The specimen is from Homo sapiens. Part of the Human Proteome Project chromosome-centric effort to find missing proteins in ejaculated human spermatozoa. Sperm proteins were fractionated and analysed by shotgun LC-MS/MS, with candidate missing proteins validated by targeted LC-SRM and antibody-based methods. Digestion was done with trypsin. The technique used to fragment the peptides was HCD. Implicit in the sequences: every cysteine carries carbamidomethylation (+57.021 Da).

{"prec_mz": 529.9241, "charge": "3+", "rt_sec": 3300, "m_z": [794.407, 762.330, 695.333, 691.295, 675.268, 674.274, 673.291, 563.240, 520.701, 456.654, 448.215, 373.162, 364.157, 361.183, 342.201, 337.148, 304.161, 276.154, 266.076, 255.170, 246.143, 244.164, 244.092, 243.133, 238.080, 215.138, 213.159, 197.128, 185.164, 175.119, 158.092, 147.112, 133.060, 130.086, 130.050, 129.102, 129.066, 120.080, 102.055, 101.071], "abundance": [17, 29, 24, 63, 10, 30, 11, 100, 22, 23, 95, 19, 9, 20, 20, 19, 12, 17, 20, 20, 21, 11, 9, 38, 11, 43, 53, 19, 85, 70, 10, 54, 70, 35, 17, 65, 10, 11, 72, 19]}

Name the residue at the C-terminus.
Arginine (R).

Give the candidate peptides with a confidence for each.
{"VLELAGNEAQN[+0.9840]SGER": "99%"}

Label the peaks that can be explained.
101.071 (imm Q); 102.055 (imm E); 129.066 (internal-AG); 158.092 (y1-NH3); 175.119 (y1); 185.164 (a2); 213.159 (b2); 215.138 (internal-LE-CO); 243.133 (internal-LE); 244.092 (internal-NE); 304.161 (y2); 337.148 (y6-H2O^2); 342.201 (b3); 361.183 (y3); 373.162 (y7-NH3^2); 448.215 (y4); 563.240 (y5); 673.291 (y6-H2O); 674.274 (y6-NH3); 691.295 (y6); 762.330 (y7)

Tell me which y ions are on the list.
y1, y2, y3, y4, y5, y6 and y7.

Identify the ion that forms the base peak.
The ion at m/z 563.240 is y5, corresponding to the last 5 residues (NSGER), charge 1+.

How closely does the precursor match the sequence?
Compared with the calculated m/z (529.9252), the error amounts to -2.0 ppm.